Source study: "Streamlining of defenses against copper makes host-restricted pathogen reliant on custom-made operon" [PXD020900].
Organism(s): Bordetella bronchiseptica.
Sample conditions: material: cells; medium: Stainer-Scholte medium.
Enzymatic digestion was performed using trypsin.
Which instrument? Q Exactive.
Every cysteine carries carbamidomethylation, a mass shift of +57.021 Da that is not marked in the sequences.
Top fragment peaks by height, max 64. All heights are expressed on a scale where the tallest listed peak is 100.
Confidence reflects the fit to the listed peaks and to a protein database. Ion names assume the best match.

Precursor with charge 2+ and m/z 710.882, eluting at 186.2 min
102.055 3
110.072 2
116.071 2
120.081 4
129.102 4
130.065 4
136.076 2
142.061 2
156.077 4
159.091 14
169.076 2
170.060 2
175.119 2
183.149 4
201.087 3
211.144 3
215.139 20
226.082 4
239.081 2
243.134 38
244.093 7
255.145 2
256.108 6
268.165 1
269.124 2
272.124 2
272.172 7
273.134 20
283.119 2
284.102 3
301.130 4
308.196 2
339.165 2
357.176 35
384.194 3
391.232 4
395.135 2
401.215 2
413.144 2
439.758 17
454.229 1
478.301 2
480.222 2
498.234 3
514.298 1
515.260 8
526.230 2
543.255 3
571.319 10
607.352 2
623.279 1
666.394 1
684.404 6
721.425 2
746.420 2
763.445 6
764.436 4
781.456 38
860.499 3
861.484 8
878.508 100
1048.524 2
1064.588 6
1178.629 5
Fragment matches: y1 +P = 116.07, y2 +R = 272.17, y3 +E = 401.22, y4 +L = 514.30, y5 +G = 571.32, y6 +L = 684.40, y7 +P = 781.46, y7(2+) = 391.23, y8 +P = 878.51, y8(2+) = 439.76, y9 +W = 1064.59, y10 +N = 1178.63, b2 +LE = 243.13, b3 +N = 357.18, b4 +W = 543.26, y2-NH3 = 255.15, y6-H2O = 666.39, y7-H2O = 763.45, y7-NH3 = 764.44, y8-H2O = 860.50, y8-NH3 = 861.48, b3-H2O = 339.17, b4-NH3 = 526.23, b5-NH3 = 623.28, a2 = 215.14, a4 = 515.26, internal PL-CO = 183.15, internal PL = 211.14, internal EN-H2O = 226.08, internal EN = 244.09, internal PLG = 268.17, internal NW-CO = 273.13, internal NW = 301.13, internal PPL = 308.20, internal PPLGL = 478.30, immonium E = 102.06, immonium W = 159.09
What it could be:
1) LENWPPLGLERP, 0.99
PTMs: none; Molecular formula: C66H101N17O18; Theoretical neutral mass: 1419.7510 Da; Explained intensity: 85%; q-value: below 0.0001; Observed mass: 1419.749 Da; Order not shown by the fragments: L1-E2